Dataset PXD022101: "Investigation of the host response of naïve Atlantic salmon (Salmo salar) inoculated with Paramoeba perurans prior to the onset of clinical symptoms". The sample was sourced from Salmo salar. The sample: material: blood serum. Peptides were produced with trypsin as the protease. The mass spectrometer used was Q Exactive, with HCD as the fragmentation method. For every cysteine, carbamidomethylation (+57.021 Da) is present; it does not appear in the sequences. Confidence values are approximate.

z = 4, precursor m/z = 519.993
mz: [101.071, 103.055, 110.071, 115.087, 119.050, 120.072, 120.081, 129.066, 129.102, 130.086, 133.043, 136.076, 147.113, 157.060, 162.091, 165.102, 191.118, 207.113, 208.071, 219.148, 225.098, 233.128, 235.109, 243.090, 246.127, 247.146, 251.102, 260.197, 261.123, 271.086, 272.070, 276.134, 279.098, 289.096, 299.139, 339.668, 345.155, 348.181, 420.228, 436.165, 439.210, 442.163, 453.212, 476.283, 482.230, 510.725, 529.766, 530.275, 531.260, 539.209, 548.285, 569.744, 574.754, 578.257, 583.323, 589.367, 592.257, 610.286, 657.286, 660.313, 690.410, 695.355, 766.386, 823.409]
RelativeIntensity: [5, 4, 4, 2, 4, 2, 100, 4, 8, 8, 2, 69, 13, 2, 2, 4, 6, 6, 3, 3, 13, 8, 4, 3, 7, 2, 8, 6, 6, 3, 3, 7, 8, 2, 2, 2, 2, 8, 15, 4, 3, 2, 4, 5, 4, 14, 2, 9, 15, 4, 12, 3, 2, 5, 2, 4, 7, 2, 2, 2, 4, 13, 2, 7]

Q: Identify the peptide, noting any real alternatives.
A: SHKEPYYDYAGAFQCLK (prob. 0.99)

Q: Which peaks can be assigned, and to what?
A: 147.113 [y1], 260.197 [y2], 420.228 [y3], 548.285 [y4], 695.355 [y5], 348.181 [y5²⁺], 766.386 [y6], 823.409 [y7], 225.098 [b2], 453.212 [b7²⁺], 510.725 [b8²⁺], 592.257 [b9²⁺], 129.102 [y1-H2O], 130.086 [y1-NH3], 530.275 [y4-H2O], 531.260 [y4-NH3], 339.668 [y5-NH3²⁺], 439.210 [y8-NH3²⁺], 578.257 [y10-NH3²⁺], 129.066 [internal AG], 207.113 [internal YA-CO], 233.128 [internal PY-CO], 235.109 [internal YA], 251.102 [internal YD-CO], 261.123 [internal PY], 276.134 [internal FQ], 279.098 [internal YD], 289.096 [internal QC], 436.165 [internal FQC], 442.163 [internal YYD], 101.071 [imm Q], 110.071 [imm H], 120.081 [imm F], 133.043 [imm C(cam)], 136.076 [imm Y]